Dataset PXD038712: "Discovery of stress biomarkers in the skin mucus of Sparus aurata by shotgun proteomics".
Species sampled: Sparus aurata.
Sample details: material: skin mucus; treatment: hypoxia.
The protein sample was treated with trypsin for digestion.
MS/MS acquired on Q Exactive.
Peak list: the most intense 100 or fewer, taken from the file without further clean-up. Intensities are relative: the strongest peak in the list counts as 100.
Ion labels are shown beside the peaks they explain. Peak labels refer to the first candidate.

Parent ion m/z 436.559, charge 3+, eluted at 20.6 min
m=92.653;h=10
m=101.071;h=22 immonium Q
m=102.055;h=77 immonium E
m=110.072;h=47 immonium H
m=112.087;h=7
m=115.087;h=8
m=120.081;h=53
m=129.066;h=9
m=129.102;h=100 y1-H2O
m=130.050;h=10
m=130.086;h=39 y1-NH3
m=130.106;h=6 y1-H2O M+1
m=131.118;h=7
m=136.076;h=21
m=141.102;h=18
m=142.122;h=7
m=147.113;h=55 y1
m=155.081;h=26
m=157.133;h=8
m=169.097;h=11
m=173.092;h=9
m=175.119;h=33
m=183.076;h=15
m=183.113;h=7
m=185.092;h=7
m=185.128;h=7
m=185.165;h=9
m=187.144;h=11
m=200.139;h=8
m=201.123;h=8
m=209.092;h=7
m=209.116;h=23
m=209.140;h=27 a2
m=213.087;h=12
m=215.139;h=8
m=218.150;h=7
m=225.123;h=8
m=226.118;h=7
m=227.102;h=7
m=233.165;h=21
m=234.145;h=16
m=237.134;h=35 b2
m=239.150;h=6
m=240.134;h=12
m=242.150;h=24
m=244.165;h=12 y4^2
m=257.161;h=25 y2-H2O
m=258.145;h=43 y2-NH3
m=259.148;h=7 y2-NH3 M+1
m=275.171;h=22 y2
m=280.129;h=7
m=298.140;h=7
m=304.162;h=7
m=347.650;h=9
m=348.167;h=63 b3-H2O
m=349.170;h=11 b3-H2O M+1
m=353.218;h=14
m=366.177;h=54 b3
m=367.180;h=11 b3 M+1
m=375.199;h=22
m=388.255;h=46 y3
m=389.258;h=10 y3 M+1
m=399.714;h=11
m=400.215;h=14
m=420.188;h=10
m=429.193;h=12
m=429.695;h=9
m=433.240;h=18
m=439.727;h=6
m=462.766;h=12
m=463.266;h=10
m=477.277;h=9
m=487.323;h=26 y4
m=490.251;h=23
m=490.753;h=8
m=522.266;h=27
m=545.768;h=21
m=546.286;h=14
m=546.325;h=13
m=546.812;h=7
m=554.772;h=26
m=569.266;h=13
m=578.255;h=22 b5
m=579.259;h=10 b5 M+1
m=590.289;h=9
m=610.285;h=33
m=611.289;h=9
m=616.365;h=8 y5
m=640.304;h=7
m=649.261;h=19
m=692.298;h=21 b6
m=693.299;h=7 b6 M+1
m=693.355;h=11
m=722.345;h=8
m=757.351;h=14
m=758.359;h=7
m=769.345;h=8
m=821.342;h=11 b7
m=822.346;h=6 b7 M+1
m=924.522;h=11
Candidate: HVEPDNEVIQK - confident
Mods: none; Formula: C56H90N16O20; Backbone bonds with an ion: 8 of 10; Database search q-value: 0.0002; Organism: Sparus aurata; Order not fixed by the main ion series: H1-V2, P4-D5